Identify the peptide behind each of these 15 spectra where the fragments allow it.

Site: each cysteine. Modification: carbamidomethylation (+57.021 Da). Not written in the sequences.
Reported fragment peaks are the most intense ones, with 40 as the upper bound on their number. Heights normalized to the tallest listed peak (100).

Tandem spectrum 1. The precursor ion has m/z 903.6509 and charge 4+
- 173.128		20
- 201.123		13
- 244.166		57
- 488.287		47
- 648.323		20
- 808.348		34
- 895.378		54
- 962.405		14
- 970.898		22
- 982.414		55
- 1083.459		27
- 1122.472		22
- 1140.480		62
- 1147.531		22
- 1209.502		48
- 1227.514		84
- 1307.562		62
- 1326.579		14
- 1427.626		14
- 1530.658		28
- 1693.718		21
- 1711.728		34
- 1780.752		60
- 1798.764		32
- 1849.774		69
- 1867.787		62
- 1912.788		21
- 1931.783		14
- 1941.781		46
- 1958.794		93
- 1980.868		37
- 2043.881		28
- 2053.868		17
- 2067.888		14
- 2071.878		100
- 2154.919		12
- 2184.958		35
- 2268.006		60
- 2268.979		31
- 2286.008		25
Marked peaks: y2 +PK = 244.166; y4 +PF = 488.287; y5 +C = 648.323; y6 +C = 808.348; y7 +S = 895.378; y8 +S = 982.414; y9 +T = 1083.459; y10 +G = 1140.480; y11 +S = 1227.514; y12 +V = 1326.579; y13 +T = 1427.626; b2 +LS = 201.123; b10 = 1147.531; b11 +C = 1307.562; b15 = 1711.728; b16 +S = 1798.764; b17 +C = 1958.794; b18 +L = 2071.878; b19 +L = 2184.958; b20 +T = 2286.008; y10-H2O = 1122.472; y11-H2O = 1209.502; b14-H2O = 1530.658; b15-H2O = 1693.718; b16-H2O = 1780.752; b17-NH3 = 1941.781; b17-H2O++ = 970.898; b18-H2O = 2053.868; b20-H2O = 2268.006; b20-NH3 = 2268.979; a2 = 173.128; a18 = 2043.881
Likeliest peptide: LSGICQVHDHCPGSYSCLLTVSGTSSCCPFPK, probability 0.99

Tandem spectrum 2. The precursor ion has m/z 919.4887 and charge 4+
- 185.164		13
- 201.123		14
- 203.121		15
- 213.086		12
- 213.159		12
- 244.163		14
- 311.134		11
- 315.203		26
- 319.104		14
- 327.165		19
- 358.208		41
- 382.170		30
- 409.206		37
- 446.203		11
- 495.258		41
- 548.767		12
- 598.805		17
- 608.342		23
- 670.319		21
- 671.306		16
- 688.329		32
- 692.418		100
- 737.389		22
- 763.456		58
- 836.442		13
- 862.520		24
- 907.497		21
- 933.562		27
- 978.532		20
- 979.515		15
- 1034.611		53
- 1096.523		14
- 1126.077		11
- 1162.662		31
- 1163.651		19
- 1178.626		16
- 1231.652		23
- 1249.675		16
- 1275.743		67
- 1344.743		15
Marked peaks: y6 = 692.418; y7 +A = 763.456; y8 +V = 862.520; y9 +A = 933.562; y10 +T = 1034.611; y11 +Q = 1162.662; y12 +L = 1275.743; y24++ = 1231.652; b4 = 446.203; b6 +LE = 688.329; b6-H2O = 670.319; b6-NH3 = 671.306; b10-H2O = 1096.523; a2 = 203.121; int VI-CO = 185.164; int TV = 201.123; int PD = 213.086; int VI = 213.159
Likeliest peptide: MVNTLEPDITVIVGDLSDSEASILQTAVAPLGHLR, probability 0.90

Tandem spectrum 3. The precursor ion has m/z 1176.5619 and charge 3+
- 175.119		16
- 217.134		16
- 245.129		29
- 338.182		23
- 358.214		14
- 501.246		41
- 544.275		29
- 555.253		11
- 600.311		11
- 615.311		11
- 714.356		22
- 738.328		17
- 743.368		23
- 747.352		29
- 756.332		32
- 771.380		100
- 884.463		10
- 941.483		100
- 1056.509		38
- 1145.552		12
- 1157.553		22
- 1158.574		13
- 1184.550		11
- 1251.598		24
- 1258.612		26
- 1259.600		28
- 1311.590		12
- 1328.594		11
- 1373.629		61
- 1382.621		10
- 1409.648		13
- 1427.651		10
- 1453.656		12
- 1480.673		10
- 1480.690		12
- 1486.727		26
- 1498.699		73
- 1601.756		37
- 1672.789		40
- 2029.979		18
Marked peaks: y1 +R = 175.119; y2 +Y = 338.182; y3 +Y = 501.246; y4 +V = 600.311; y5 +N = 714.356; y6 +G = 771.380; y7 +L = 884.463; y8 +G = 941.483; y9 +D = 1056.509; y10 +T = 1157.553; y11 +T = 1258.612; y12 +D = 1373.629; y13 +L = 1486.727; y14 +D = 1601.756; y15 +A = 1672.789; y18 +PFL = 2029.979; b7 = 756.332; b11 = 1184.550; b13 +GS = 1328.594; b14 +V = 1427.651; b15 +A = 1498.699; b7-H2O = 738.328; b14-H2O = 1409.648; b15-H2O = 1480.690; int FP-CO = 217.134; int FP = 245.129; int PFL = 358.214; int PFLAD = 544.275
Likeliest peptide: ESHPGTFPPSFGSVAPFLADLDTTDGLGNVYYR, probability 0.99

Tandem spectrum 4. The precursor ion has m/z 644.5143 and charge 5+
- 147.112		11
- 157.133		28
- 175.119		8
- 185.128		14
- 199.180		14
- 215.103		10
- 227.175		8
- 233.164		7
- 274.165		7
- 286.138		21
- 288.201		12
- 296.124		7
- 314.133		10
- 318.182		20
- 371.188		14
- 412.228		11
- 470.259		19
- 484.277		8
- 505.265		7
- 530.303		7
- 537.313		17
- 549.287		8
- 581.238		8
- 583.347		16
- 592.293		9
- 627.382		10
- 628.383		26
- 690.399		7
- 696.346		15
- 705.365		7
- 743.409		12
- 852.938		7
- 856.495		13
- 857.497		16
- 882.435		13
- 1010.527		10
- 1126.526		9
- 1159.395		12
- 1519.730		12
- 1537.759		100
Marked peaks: y1 +K = 147.112; y3 +HQ = 412.228; y4 +H = 549.287; y5 +F = 696.346; y6 +W = 882.435; y7 +K = 1010.527; y12 = 1537.759; b2 +AI = 185.128; b5 +VDA = 470.259; b6 +L = 583.347; y12-H2O = 1519.730; b9-H2O = 856.495; a2 = 157.133; int VD = 215.103; int VDA = 286.138; int PTD-H2O = 296.124; int PTD = 314.133; int PPPCE = 581.238
Likeliest peptide: AIVDALPPPCESACSLPTDVDKWFHHQK, probability 0.90

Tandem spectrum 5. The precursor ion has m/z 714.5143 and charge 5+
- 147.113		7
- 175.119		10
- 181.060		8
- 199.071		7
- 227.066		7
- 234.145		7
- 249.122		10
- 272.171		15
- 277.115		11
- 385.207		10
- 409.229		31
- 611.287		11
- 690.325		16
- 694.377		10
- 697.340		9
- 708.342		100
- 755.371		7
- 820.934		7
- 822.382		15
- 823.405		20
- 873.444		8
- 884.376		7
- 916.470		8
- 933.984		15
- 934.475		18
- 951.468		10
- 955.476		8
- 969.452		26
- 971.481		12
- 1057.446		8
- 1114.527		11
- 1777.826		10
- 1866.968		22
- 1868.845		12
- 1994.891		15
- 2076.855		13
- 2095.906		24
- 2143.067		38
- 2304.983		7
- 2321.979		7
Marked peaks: y1 +R = 175.119; y2 +P = 272.171; y3 +H = 409.229; y5 +SD = 611.287; y6 +P = 708.342; y7 +N = 822.382; y8 +F = 969.452; y6-H2O = 690.325; b2-H2O = 227.066
Likeliest peptide: EDTGCNLQHISDRENIDDLNMEFNPSDHPR, probability 0.60

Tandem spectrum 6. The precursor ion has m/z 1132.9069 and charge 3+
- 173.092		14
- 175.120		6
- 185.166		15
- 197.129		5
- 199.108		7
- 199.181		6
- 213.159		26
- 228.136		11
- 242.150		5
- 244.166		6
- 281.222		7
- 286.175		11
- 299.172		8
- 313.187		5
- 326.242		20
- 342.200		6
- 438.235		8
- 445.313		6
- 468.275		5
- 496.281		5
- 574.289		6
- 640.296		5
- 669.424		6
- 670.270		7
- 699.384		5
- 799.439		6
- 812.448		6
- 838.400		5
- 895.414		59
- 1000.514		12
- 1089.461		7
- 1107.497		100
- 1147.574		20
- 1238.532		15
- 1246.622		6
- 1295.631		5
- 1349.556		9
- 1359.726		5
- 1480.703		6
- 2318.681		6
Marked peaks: y4 = 438.235; y6 +SD = 640.296; y8 +PT = 838.400; y9 +G = 895.414; y11 +PD = 1107.497; y12 +M = 1238.532; b2 +VL = 213.159; b3 +I = 326.242; b6 +FPV = 669.424; y13-NH3 = 1349.556; a2 = 185.166; int PV = 197.129; int PT = 199.108; int VQ = 228.136; int LQ = 242.150; int VQA = 299.172; int QAL = 313.187; int PVVQQF = 699.384
Likeliest peptide: VLIFPVVQQFTEAFVQALQMPDGPTSDSGFK, probability 0.90

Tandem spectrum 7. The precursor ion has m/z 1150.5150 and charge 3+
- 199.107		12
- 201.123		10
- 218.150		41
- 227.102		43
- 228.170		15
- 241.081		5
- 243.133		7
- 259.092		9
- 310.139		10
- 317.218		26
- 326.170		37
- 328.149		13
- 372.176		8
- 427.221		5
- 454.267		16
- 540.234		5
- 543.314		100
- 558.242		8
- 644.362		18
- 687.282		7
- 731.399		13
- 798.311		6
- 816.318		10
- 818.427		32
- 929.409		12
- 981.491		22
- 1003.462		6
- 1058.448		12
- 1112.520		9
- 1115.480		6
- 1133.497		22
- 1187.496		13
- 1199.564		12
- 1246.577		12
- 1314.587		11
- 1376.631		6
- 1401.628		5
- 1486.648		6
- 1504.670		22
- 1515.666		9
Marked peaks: y2 +KA = 218.150; y3 +V = 317.218; y5 +PE = 543.314; y6 +T = 644.362; y7 +S = 731.399; y8 +S = 818.427; y9 +Y = 981.491; y10 +M = 1112.520; y11 +S = 1199.564; y12 +D = 1314.587; y13 +S = 1401.628; y14 +N = 1515.666; b10 = 1133.497; b11 +L = 1246.577; b13 +EE = 1504.670; y2-NH3 = 201.123; b10-H2O = 1115.480; b13-H2O = 1486.648; int TP = 199.107; int PE = 227.102; int VK = 228.170; int EE-H2O = 241.081; int EL = 243.133; int EE = 259.092; int PET-H2O = 310.139; int PEV = 326.170; int PET = 328.149; int EEL = 372.176; int TPEV = 427.221; int PEVK = 454.267; int PETTE = 558.242; int PETTEE = 687.282
Likeliest peptide: IGFPETTEEELEEITSENSDSMYSSTPEVKA, probability 0.99

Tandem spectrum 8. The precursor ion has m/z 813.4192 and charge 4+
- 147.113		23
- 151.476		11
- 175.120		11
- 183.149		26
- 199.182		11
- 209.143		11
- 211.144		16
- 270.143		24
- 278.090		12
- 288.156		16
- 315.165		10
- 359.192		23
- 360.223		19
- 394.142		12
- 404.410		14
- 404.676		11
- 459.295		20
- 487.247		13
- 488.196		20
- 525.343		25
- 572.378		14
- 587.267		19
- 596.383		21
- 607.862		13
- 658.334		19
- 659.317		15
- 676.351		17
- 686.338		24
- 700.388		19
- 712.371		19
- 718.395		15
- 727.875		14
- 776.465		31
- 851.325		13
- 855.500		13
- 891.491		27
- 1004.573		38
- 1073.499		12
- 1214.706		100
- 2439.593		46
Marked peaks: y1 +K = 147.113; y3 +NV = 360.223; y4 +V = 459.295; y5 +L = 572.378; y7 +GF = 776.465; y8 +D = 891.491; y9 +L = 1004.573; y11 +PL = 1214.706; y11++ = 607.862; b3 +SSL = 288.156; b4 +A = 359.192; b5 +Q = 487.247; b7 +PQ = 712.371; b10 +MMV = 1073.499; b3-H2O = 270.143; int PL-CO = 183.149; int PL = 211.144; int DMF = 394.142; int PQMM = 488.196; int PQMMV = 587.267; int PQMMVV = 686.338
Likeliest peptide: SSLAQPQMMVVSDVADMFVPLLDGFLVNVK, probability 0.90

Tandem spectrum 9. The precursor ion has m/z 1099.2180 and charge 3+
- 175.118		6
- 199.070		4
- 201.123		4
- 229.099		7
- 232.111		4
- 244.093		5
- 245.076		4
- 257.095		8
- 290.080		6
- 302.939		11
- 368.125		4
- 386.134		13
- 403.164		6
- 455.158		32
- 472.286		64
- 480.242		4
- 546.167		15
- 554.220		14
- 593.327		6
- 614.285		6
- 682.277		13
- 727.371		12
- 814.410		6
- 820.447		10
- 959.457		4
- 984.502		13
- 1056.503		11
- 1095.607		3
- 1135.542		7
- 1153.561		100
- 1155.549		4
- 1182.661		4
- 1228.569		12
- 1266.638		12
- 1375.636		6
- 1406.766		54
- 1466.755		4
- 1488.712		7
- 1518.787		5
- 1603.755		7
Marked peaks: y1 +R = 175.118; y4 +PSI = 472.286; y8 = 959.457; y9 +P = 1056.503; y10 +P = 1153.561; y11 +L = 1266.638; y13 +TV = 1466.755; b11++ = 614.285; y10-H2O = 1135.542; int VT = 201.123; int DQ = 244.093; int DE = 245.076; int PPGEWD = 682.277
Likeliest peptide: ERDDLLAGIDEFLDQVTVLPPGEWDPSIR, probability 0.90

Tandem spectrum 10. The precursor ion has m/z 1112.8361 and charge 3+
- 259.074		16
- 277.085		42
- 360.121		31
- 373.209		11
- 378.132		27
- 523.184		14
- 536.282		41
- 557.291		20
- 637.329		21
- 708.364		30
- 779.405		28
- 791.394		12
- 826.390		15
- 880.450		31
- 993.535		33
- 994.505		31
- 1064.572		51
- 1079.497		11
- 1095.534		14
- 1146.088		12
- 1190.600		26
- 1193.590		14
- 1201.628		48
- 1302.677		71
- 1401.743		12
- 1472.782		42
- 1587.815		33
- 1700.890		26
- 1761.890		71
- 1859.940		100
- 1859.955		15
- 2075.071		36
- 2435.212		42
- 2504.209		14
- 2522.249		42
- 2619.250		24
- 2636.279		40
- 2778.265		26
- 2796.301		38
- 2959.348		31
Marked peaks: y4 = 536.282; y5 +T = 637.329; y6 +A = 708.364; y7 +A = 779.405; y8 +T = 880.450; y9 +L = 993.535; y10 +A = 1064.572; y11 +H = 1201.628; y12 +T = 1302.677; y13 +V = 1401.743; y14 +A = 1472.782; y15 +D = 1587.815; y16 +I = 1700.890; y20 = 2075.071; y24 = 2435.212; y25 +S = 2522.249; y26 +N = 2636.279; y27 +C = 2796.301; y28 +Y = 2959.348; b2 +M(ox)E = 277.085; b3 +T = 378.132; y25-H2O = 2504.209; y26-NH3 = 2619.250; b2-H2O = 259.074; b3-H2O = 360.121; b4-H2O = 523.184
Likeliest peptide: M(ox)ETYCNSGSTDTSSVIDAVTHALTAATPYTR, probability 0.99

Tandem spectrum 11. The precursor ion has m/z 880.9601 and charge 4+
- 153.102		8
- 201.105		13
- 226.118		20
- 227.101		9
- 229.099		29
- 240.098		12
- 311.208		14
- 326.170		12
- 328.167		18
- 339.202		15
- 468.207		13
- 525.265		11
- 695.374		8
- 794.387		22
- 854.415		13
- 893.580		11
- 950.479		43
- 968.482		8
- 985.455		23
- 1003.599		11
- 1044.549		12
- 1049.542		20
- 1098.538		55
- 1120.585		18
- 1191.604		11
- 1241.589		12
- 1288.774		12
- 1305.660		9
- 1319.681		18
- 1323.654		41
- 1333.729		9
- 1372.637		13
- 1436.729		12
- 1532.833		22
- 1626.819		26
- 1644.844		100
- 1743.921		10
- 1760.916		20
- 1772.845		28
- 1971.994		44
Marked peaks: y7 = 794.387; y9 +GV = 950.479; y10 +V = 1049.542; y11 +A = 1120.585; y13 +AQ = 1319.681; y16 +PEV = 1644.844; y17 +V = 1743.921; y19 +PM = 1971.994; b2 +MP = 229.099; b8 = 985.455; b9 +L = 1098.538; b12 +PAG = 1323.654; b13 +I = 1436.729; y16-H2O = 1626.819; a2 = 201.105; precursor++ = 1760.916; int PAG = 226.118; int PE = 227.101; int VPE = 326.170; int PMV = 328.167; int QLP = 339.202; int PEVAQ = 525.265
Likeliest peptide: MPYLSHQQLPAGILPMVPEVAQAVGVSQGHHTK, probability 0.90

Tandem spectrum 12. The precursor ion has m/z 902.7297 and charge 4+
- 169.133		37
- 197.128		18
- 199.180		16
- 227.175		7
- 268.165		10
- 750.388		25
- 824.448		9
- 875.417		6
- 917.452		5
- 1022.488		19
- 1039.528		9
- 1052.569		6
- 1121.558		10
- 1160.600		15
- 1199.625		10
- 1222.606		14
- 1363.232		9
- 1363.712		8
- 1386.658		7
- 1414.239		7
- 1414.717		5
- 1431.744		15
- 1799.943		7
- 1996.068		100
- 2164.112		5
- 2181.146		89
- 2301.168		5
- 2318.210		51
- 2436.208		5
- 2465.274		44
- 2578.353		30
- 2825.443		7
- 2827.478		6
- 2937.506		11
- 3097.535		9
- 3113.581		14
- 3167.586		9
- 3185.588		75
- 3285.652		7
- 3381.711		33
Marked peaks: y6 = 750.388; y15 = 1799.943; y17 +PV = 1996.068; y19 +GQ = 2181.146; y20 +H = 2318.210; y21 +F = 2465.274; y22 +L = 2578.353; y27 = 3185.588; y29 +PV = 3381.711; b2 +LL = 227.175; y19-NH3 = 2164.112; y20-NH3 = 2301.168; y25-NH3 = 2937.506; y26-NH3 = 3097.535; y27-H2O = 3167.586; a2 = 199.180; int PV-CO = 169.133; int PV = 197.128; int PVA = 268.165
Likeliest peptide: LLPVACQTFLFHGQPVVNRPLNLQDQQTFAR, probability 0.90

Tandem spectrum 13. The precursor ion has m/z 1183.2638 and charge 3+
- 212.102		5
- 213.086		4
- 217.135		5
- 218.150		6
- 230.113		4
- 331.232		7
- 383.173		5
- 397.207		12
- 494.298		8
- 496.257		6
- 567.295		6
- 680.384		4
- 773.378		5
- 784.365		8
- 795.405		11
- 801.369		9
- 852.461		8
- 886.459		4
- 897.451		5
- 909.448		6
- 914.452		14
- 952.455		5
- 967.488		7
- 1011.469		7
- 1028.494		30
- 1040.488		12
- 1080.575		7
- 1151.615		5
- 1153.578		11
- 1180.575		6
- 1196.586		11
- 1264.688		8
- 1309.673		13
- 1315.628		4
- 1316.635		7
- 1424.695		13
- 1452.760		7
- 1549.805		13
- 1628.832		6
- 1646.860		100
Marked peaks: y2 +AK = 218.150; y3 +L = 331.232; y4 +Y = 494.298; y7 +NML = 852.461; y8 +D = 967.488; y9 +L = 1080.575; y10 +A = 1151.615; y11 +L = 1264.688; y13 +GM = 1452.760; y14 +P = 1549.805; y15 +P = 1646.860; b7 = 801.369; b8 +I = 914.452; b9 +N = 1028.494; b11 +PA = 1196.586; b12 +L = 1309.673; b13 +D = 1424.695; b9-NH3 = 1011.469; a2 = 217.135; a7 = 773.378; a8 = 886.459; int NP = 212.102; int TQ = 230.113; int PPGM = 383.173; int PALD = 397.207; int PPGML = 496.257; int PPGMLA = 567.295
Likeliest peptide: MLGFTNHINPALDFTQTPPGMLALDNMLYLAK, probability 0.99

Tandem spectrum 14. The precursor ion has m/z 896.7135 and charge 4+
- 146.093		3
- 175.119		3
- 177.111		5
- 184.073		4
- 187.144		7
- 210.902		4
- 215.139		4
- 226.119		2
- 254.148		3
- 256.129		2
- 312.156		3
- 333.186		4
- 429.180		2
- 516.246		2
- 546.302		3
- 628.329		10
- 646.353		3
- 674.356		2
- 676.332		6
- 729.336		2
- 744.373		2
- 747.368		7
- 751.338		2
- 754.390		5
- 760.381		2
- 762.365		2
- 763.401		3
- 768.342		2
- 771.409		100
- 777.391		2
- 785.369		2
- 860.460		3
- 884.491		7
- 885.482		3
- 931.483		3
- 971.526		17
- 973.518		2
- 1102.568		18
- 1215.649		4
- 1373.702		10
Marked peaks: y1 +R = 175.119; y3 +SA = 333.186; y5 +NV = 546.302; y6 +Q = 674.356; y7 +P = 771.409; y8 +I = 884.491; y9 +S = 971.526; y10 +M = 1102.568; y11 +L = 1215.649; y13 +GT = 1373.702; b2 +TL = 215.139; b6 = 646.353; b7 +M = 777.391; y7-NH3 = 754.390; b5-NH3 = 516.246; a2 = 187.144; int PQ = 226.119
Likeliest peptide: TLFGNLMSSSVSALDTVTTTALGTLMSIPQNVSAR, probability 0.90

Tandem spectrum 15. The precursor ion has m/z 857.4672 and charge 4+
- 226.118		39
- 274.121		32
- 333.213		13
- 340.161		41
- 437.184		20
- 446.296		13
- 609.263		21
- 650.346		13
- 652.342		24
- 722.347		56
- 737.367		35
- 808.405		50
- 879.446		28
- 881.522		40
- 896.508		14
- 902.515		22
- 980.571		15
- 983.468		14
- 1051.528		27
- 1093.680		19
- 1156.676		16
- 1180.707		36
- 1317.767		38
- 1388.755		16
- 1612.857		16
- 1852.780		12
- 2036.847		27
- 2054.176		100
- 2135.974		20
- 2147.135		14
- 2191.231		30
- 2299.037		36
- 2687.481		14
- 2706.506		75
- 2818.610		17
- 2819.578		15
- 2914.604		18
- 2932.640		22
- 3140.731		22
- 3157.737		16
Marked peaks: y3 +SVK = 333.213; y4 +L = 446.296; y8 = 881.522; y10 +LV = 1093.680; y11 +S = 1180.707; y12 +H = 1317.767; y19 = 2054.176; y20 +H = 2191.231; y26+++ = 902.515; y27 +L = 2818.610; y28 +N = 2932.640; y30 +PQ = 3157.737; b6 = 609.263; b7 +L = 722.347; y26-H2O = 2687.481; y28-H2O = 2914.604; y30-NH3 = 3140.731; int PQ = 226.118; int PQN = 340.161
Likeliest peptide: (pyro)-QASPQNLGSSGLLHPQTSPLLHSLVGQHILSVK, probability 0.90

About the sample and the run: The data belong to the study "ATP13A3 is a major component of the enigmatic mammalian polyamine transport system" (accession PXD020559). The origin of the sample is Cricetulus griseus. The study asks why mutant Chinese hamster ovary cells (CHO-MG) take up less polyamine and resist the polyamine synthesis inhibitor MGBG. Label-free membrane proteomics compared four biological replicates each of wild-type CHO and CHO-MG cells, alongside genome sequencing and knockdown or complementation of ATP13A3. Cleavage enzyme: trypsin. Mass spectrometer used: Q Exactive HF. Processing: isotope clusters collapsed and converted to charge 1; other peaks left as measured.